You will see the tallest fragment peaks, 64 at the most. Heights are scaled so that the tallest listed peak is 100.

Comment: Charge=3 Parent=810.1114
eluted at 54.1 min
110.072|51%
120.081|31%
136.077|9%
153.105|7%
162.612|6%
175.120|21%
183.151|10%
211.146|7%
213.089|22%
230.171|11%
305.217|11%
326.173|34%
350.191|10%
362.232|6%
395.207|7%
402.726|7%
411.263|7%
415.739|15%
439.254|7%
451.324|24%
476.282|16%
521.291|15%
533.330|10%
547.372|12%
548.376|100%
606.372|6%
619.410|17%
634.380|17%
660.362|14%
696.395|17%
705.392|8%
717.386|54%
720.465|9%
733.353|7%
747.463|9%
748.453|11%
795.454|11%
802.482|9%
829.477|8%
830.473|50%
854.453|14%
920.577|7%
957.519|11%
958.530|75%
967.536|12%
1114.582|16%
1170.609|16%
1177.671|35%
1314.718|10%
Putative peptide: [+304.2071]-VEYVFGDHPLIQFQYIR, secure, 99%
Elemental formula: C110[13C]7H171N25[15N]2O29
Theoretical neutral mass: 2427.2912 Da
Bond coverage: 8 of 16
Neutral mass: 2427.312 Da
Peak identities: 110.072 Imm-H, 1177.671 y9, 120.081 Imm-F, 175.120 y1, 696.395 b3, 1114.582 b7, 854.453 y6, 967.536 y7, 305.217 tag ion, 795.454 b4, 1314.718 y10, 533.330 b2, 136.077 Imm-Y
Likely also present: [+304.2071]-GNPSGIQPDLLISLTAPK[+304.2071], 3+, precursor 810.48. Ions: 451.324 y1, 476.282 b2, 548.376 y2, 619.410 y3, 660.362 b4, 717.386 b5, 830.473 b6, 920.577 y6, 958.530 b7, 1170.609 b9

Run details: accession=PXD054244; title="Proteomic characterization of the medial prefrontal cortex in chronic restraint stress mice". organism=Mus musculus. Digestion enzyme: trypsin. The instrument in this experiment was Orbitrap Fusion Lumos.